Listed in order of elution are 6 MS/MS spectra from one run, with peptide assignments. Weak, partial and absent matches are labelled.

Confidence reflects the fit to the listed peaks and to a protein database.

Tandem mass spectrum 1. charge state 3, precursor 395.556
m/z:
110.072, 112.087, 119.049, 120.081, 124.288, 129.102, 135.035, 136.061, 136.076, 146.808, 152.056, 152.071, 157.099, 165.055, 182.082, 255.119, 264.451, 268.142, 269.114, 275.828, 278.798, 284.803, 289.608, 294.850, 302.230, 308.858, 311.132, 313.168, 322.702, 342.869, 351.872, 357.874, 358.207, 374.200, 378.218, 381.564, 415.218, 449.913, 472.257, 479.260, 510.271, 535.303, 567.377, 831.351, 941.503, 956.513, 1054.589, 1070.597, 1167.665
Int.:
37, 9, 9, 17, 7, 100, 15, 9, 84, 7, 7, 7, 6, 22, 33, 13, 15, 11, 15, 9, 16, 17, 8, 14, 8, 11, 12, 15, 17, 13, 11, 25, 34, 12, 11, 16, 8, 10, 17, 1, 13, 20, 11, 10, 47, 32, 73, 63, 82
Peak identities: none
Best hit: none found
Observed mass: 1183.646 Da

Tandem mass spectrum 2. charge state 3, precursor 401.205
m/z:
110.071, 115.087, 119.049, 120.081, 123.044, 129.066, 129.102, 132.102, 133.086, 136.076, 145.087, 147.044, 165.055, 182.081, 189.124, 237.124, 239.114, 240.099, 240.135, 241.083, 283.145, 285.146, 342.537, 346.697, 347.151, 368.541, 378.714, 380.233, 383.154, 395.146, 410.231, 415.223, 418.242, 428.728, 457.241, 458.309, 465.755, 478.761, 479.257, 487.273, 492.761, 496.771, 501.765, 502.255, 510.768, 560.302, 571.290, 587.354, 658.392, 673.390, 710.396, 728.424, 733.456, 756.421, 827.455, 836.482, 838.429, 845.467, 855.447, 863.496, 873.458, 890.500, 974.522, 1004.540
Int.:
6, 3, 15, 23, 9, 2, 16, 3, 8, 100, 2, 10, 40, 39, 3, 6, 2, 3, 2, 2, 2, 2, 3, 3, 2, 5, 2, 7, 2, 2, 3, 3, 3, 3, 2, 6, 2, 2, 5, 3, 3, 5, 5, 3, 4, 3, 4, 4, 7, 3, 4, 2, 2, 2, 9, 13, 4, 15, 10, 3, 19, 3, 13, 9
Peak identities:
ion	m/z
y1 +Y	182.081
b2++ +KK	129.102
b6	710.396
b7 +Y	873.458
b8++ +F	510.768
b6-H2O++	346.697
b7-H2O	855.447
b8-H2O++	501.765
b8-NH3++	502.255
a7	845.467
internal TH	239.114
imm H	110.071
imm F	120.081
imm Y	136.076
Best hit: KKNTHTYFY [likely]
Observed mass: 1200.593 Da

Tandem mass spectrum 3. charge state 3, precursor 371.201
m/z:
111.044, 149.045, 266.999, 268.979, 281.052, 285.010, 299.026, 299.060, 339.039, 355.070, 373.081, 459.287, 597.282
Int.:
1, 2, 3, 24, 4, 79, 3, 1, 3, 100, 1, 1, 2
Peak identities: none
Best hit: unassigned
Observed mass: 1110.581 Da

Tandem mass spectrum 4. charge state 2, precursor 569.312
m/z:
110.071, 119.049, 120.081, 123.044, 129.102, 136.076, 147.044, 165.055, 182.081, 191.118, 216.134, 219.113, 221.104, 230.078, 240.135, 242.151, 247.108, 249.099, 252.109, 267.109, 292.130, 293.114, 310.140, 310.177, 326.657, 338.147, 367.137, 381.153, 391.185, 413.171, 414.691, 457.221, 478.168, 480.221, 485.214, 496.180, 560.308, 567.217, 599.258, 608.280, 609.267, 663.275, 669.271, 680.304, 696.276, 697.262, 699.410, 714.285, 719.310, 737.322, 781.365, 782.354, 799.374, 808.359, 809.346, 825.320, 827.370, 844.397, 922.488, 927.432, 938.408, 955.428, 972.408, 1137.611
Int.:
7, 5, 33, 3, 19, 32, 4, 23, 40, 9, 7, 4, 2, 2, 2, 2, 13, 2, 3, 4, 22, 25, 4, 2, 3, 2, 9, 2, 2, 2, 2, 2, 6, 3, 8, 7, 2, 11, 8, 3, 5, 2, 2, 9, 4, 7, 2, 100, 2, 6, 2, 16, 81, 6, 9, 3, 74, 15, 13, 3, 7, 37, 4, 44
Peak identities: none
Best hit: none found
Observed mass: 1136.609 Da
Part of the spectrum fits: FAEHNDLQY [z=2] - y1 182.081, b2 219.113, y2 310.140, b4 485.214, b5 599.258, b6 714.285, b7 827.370, b8 955.428

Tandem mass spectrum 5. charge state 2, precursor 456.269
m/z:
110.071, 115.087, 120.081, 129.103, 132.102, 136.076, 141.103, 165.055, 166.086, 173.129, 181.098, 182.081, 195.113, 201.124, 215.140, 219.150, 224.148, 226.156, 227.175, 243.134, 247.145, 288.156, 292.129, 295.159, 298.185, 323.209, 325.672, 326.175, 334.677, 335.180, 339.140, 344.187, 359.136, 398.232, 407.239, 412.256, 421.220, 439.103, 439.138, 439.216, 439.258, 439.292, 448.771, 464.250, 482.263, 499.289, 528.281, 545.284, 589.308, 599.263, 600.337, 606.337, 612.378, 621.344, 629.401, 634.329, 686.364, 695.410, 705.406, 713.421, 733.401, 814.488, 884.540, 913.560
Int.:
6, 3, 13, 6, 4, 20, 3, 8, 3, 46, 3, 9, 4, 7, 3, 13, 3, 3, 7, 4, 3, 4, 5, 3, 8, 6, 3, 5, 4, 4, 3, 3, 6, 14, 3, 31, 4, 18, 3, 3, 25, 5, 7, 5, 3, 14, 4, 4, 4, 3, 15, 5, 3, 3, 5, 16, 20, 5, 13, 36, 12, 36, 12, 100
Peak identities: none
Best hit: not identified
Observed mass: 910.523 Da

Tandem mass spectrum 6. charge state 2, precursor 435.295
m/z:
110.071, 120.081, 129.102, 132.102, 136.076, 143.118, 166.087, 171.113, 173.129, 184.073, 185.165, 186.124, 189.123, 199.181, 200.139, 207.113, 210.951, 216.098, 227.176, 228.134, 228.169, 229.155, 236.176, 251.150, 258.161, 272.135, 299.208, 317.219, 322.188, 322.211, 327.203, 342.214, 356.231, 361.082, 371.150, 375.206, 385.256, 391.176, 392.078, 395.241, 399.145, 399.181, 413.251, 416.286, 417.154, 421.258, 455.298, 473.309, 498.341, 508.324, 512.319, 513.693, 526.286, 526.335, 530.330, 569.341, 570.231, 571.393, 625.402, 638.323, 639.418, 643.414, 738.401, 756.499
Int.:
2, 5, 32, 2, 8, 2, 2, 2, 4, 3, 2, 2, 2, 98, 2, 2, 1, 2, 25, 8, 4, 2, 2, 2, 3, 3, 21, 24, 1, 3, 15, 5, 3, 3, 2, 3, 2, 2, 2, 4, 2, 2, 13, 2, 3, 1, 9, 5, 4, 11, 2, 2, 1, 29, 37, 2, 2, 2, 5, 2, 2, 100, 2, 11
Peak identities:
ion	m/z
y2 +AV	189.123
y3 +K	317.219
y4 +V	416.286
y5 +G	473.309
y6 +G	530.330
y7 +L	643.414
y7++	322.211
y8 +I	756.499
b2 +II	227.176
y2-H2O	171.113
y3-H2O	299.208
a2	199.181
internal KA	200.139
internal LGG	228.134
internal VK	228.169
internal LGGV	327.203
internal GGVK	342.214
internal GVKA	356.231
Best hit: IILGGVKAV [confident]
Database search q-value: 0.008
Protein's organism: Homo sapiens
Observed mass: 868.575 Da

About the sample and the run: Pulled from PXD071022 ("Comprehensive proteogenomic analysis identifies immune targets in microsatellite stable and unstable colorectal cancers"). The sample analysed here came from Homo sapiens. The peptides were not produced by a protease digestion step. The data come from Orbitrap Ascend.